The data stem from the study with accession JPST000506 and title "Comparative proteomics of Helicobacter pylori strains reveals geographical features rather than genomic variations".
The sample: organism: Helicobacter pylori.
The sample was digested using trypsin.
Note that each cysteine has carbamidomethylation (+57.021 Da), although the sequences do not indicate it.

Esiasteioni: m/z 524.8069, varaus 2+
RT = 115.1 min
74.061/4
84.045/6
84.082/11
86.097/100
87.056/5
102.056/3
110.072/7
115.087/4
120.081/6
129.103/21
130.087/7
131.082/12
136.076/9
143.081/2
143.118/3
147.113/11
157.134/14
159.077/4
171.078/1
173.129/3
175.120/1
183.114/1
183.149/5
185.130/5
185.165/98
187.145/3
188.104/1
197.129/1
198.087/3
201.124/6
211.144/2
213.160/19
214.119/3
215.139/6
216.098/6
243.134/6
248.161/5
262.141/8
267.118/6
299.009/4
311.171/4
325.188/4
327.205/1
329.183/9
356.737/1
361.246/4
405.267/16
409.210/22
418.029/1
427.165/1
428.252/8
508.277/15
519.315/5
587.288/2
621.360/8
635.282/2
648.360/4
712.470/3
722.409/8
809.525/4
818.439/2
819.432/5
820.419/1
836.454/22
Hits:
1. LVNTIVFDK (confidence 0.99)
Modified residues: none; Formula: C49H81N11O14; Calculated mass: 1047.5964 Da; Backbone bonds with an ion: 7 of 8; Precursor neutral mass: 1047.599 Da
Peak assignments:
74.061/4 [T immonium]
84.045/6 [n/a]
84.082/11 [K-NH3 immonium]
86.097/100 [L/I immonium]
87.056/5 [N immonium]
102.056/3 [n/a]
110.072/7 [n/a]
115.087/4 [n/a]
120.081/6 [F immonium]
129.103/21 [y1-H2O]
130.087/7 [y1-NH3]
131.082/12 [n/a]
136.076/9 [n/a]
143.081/2 [n/a]
143.118/3 [n/a]
147.113/11 [y1]
157.134/14 [n/a]
159.077/4 [n/a]
171.078/1 [n/a]
173.129/3 [n/a]
175.120/1 [n/a]
183.114/1 [n/a]
183.149/5 [n/a]
185.130/5 [n/a]
185.165/98 [a2]
187.145/3 [internal TI-CO]
188.104/1 [internal NT-CO]
197.129/1 [internal TI-H2O]
198.087/3 [internal NT-H2O]
201.124/6 [n/a]
211.144/2 [n/a]
213.160/19 [b2]
214.119/3 [internal VN]
215.139/6 [internal TI]
216.098/6 [internal NT]
243.134/6 [n/a]
248.161/5 [n/a]
262.141/8 [y2]
267.118/6 [n/a]
299.009/4 [n/a]
311.171/4 [internal NTI-H2O]
325.188/4 [n/a]
327.205/1 [b3]
329.183/9 [internal NTI]
356.737/1 [n/a]
361.246/4 [n/a]
405.267/16 [n/a]
409.210/22 [y3]
418.029/1 [n/a]
427.165/1 [n/a]
428.252/8 [b4]
508.277/15 [y4]
519.315/5 [n/a]
587.288/2 [n/a]
621.360/8 [y5]
635.282/2 [n/a]
648.360/4 [n/a]
712.470/3 [n/a]
722.409/8 [y6]
809.525/4 [n/a]
818.439/2 [y7-H2O]
819.432/5 [y7-NH3]
820.419/1 [n/a]
836.454/22 [y7]